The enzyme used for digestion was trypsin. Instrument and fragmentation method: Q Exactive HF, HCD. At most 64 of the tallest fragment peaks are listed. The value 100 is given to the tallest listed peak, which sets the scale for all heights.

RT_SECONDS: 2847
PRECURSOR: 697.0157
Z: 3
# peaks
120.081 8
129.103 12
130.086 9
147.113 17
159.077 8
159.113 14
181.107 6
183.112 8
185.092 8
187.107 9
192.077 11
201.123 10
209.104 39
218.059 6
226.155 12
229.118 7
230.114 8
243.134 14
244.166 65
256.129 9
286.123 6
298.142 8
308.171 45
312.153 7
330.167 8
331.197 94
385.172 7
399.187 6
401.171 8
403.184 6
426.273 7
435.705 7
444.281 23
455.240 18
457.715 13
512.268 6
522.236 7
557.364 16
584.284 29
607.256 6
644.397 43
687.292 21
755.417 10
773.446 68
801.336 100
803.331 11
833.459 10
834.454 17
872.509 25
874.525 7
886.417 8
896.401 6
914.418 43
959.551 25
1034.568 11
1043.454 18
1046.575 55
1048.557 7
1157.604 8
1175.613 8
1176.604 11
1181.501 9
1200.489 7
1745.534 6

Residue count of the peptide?
19 residues in total.

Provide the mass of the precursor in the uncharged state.
Neutral mass = 3 × (m/z − 1.00728) = 2088.025 Da.

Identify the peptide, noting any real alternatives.
AHVFECNLESSVESIISPK (prob. 99%)

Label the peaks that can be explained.
F immonium = 120.08, y1-H2O = 129.10, y1-NH3 = 130.09, y1 = 147.11, internal SV-CO = 159.11, a2 = 181.11, internal SI-H2O = 183.11, internal SP = 185.09, internal SV = 187.11, internal SI = 201.12, b2 = 209.10, internal CN = 218.06, y2-H2O = 226.16, internal VE = 229.12, internal LE = 243.13, y2 = 244.17, b3 = 308.17, internal LES-H2O = 312.15, internal LES = 330.17, y3 = 331.20, b7^2+ = 401.17, internal ESSV = 403.18, y4-H2O = 426.27, y4 = 444.28, b4 = 455.24, b8^2+ = 457.72, b9^2+ = 522.24, y5 = 557.36, b5 = 584.28, y6 = 644.40, b6 = 687.29, y7 = 773.45, b7 = 801.34, y8 = 872.51, b8-H2O = 896.40, b8 = 914.42, y9 = 959.55, b9 = 1043.45, y10 = 1046.58, y11-H2O = 1157.60, y11 = 1175.61, b11-NH3 = 1200.49